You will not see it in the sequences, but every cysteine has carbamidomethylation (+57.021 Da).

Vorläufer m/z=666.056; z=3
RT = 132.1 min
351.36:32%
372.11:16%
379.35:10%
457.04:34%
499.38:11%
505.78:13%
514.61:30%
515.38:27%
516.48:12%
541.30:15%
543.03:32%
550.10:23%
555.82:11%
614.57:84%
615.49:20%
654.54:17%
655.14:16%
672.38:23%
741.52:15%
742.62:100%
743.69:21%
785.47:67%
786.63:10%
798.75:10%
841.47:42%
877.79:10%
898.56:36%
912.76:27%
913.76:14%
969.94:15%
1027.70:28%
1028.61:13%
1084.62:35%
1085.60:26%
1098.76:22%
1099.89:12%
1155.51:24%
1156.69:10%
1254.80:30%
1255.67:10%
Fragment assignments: y7 742.62, y6 614.57, b7 785.47, y8 841.47, b8 898.56, b10 1084.62, y9^2 457.04, b10^2 543.03, b12 1254.80, y10^2 514.61, y10 1027.70, y5 515.38, y9 912.76, b10 isotope 1085.60, b6 672.38, y11^2 550.10, y11 1098.76, y7 isotope 743.69, y6 isotope 615.49, b14^2 741.52, y9 isotope 913.76, y10 isotope 1028.61, y5 isotope 516.48, y11 isotope 1099.89, b12 isotope 1255.67, y16^2 798.75, b7 isotope 786.63
Ranking: {"MLRGVDILADAVKVTLGPK": "90%"}
Formula: C89H158N24O25S
Monoisotopic mass: 1995.1551 Da
Bond coverage: 10 of 18
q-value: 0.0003
Residues the ladder does not order: M1-R3, G4-D6, T15-K19

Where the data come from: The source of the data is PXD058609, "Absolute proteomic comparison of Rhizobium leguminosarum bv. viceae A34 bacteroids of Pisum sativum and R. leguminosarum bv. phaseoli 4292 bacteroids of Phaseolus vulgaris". Bacteroids purified from nodules, proteins acetone-precipitated, reduced, alkylated, digested with trypsin/Lys-C, spiked with Hi3 Phos B standard; nanoACQUITY UPLC 100 min gradient, LTQ-Orbitrap. The sample: material: root nodule bacteroids. Protein cleavage by trypsin. The instrument was LTQ Orbitrap, and the fragmentation method was CID. Fragment m/z values are accurate only to about 0.5.